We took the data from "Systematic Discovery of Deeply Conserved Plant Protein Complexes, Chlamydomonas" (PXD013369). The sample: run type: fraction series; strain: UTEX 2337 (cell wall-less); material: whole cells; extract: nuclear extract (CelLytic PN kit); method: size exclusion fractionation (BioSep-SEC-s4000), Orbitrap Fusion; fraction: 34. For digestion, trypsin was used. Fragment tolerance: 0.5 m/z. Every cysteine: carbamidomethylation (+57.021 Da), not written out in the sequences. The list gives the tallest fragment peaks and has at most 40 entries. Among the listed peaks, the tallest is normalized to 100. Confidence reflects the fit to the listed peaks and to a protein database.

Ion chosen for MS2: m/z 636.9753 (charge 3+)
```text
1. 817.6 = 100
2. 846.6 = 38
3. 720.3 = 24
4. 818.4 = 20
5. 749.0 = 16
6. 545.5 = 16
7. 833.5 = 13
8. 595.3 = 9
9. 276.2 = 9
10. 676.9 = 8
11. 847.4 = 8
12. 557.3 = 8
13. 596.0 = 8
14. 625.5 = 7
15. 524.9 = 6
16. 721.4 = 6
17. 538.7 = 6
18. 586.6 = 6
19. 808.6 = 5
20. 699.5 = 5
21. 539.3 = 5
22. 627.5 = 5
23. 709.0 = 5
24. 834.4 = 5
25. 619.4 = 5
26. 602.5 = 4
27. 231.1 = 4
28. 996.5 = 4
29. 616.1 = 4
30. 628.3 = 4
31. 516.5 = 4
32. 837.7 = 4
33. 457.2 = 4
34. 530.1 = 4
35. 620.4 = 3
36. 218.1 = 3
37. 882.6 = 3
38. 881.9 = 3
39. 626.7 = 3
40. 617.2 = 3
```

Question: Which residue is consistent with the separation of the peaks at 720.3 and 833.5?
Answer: The difference is 113.2, which corresponds to leucine or isoleucine (L/I), residue mass 113.1.

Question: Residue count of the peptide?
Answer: Peptide length = 16 residues.

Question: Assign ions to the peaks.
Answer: {"y2": 218.1, "y5": 557.3, "y6": 720.3, "y7": 833.5, "y8": 996.5, "y12(2+)": 699.5, "y13(2+)": 749.0, "y14(2+)": 817.6, "y14(3+)": 545.5, "b2": 276.2, "b5": 627.5, "b8(2+)": 457.2, "b9(2+)": 538.7, "b10(2+)": 595.3, "b11(2+)": 676.9, "b14(2+)": 846.6, "y6+i": 721.4, "y7+i": 834.4}

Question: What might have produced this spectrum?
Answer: FKHVDTNAYLYSHDAK (confident, 99%)

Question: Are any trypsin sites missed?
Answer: Uncut after K2; total 1.

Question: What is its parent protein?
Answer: MIR domain-containing protein (CHLRE_13g571750v5, A8HSJ6), residues 159 to 174.

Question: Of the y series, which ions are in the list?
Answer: y2, y5, y6, y7, y8, y12, y13 and y14.